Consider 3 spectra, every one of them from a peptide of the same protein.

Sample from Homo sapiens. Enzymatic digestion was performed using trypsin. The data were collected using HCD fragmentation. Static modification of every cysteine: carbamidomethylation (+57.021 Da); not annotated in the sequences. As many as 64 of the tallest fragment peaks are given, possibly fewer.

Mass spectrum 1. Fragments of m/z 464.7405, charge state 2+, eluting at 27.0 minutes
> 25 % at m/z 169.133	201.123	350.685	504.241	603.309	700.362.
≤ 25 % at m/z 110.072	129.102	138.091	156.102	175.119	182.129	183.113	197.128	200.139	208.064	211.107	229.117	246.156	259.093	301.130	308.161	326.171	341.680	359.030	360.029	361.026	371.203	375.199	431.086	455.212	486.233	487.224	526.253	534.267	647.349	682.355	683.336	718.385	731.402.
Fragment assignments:
m/z 169.133: internal VP-CO
m/z 175.119: y1
m/z 197.128: internal VP
m/z 201.123: a2
m/z 211.107: b2-H2O
m/z 229.117: b2
m/z 246.156: y2
m/z 259.093: internal EE
m/z 308.161: b3-H2O
m/z 326.171: b3
m/z 341.680: y6-H2O++
m/z 350.685: y6++
m/z 375.199: y3
m/z 455.212: internal PVEE
m/z 486.233: y4-H2O
m/z 504.241: y4
m/z 526.253: internal PVEEA
m/z 603.309: y5
m/z 682.355: y6-H2O
m/z 700.362: y6
Candidate: Q(+0.98)VPVEEAR [99%]

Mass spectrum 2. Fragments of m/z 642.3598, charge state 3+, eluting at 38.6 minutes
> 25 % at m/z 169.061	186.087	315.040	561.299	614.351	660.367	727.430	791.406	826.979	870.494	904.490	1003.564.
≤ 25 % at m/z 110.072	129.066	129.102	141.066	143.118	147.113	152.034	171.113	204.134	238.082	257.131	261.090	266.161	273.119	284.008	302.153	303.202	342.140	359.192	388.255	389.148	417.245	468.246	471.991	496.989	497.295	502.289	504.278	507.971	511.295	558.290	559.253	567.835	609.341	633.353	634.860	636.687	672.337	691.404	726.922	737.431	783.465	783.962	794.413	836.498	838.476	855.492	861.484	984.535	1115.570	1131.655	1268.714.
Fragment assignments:
m/z 110.072: imm. H
m/z 129.102: y1-H2O
m/z 147.113: y1
m/z 169.061: b2-NH3
m/z 186.087: b2
m/z 204.134: y2
m/z 266.161: internal HK
m/z 273.119: b3
m/z 303.202: y3
m/z 342.140: b4-H2O
m/z 359.192: internal SSLA
m/z 417.245: y5
m/z 504.278: y6
m/z 511.295: b10++
m/z 561.299: y7
m/z 567.835: b11++
m/z 633.353: b12++
m/z 634.860: y13++
m/z 636.687: p-NH3+++
m/z 660.367: y8
m/z 691.404: y14++
m/z 726.922: y15++
m/z 783.465: y16++
m/z 783.962: y16++ isotope
m/z 791.406: y9
m/z 794.413: b8
m/z 826.979: y17++
m/z 870.494: y18++
m/z 904.490: y10
m/z 1003.564: y11
m/z 1131.655: y12
m/z 1268.714: y13
Candidate: GQSSLALHKVIMVGSGGVGK [99%]

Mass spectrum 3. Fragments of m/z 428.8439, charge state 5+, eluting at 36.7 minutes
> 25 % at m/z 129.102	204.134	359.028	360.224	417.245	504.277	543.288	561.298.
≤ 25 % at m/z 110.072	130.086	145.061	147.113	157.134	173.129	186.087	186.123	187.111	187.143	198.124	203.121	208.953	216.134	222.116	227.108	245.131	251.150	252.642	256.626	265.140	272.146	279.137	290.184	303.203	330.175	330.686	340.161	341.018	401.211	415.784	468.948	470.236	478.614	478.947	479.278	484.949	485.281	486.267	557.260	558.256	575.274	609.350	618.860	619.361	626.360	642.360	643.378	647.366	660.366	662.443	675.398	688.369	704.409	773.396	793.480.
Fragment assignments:
m/z 110.072: imm. H
m/z 129.102: y1-H2O
m/z 130.086: y1-NH3
m/z 145.061: internal GS
m/z 147.113: y1
m/z 186.087: internal GQ
m/z 186.123: y2-H2O
m/z 198.124: b2-H2O
m/z 204.134: y2
m/z 216.134: b2
m/z 245.131: internal IM
m/z 251.150: internal LH
m/z 252.642: y6++
m/z 272.146: y7-H2O++
m/z 279.137: b6-H2O++
m/z 303.203: y3
m/z 330.686: y8++
m/z 360.224: y4
m/z 401.211: b4
m/z 417.245: y5
m/z 470.236: b5-H2O
m/z 484.949: y15+++
m/z 485.281: y15+++ isotope
m/z 486.267: y6-H2O
m/z 504.277: y6
m/z 543.288: y7-H2O
m/z 558.256: b6-NH3
m/z 561.298: y7
m/z 575.274: b6
m/z 618.860: b12++
m/z 619.361: b12++ isotope
m/z 642.360: y20+++
m/z 660.366: y8
m/z 675.398: b13++
m/z 688.369: b7
m/z 773.396: y9-H2O
Candidate: SKGQSSLALHKVIMVGSGGVGK [99%]

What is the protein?
Ras-related protein Ral-B (RALB, P11234).

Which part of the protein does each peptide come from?
SKGQSSLALHKVIMVGSGGVGK (6-27), GQSSLALHKVIMVGSGGVGK (8-27), QVPVEEAR (137-144).

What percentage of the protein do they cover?
30 out of 206 residues (15%).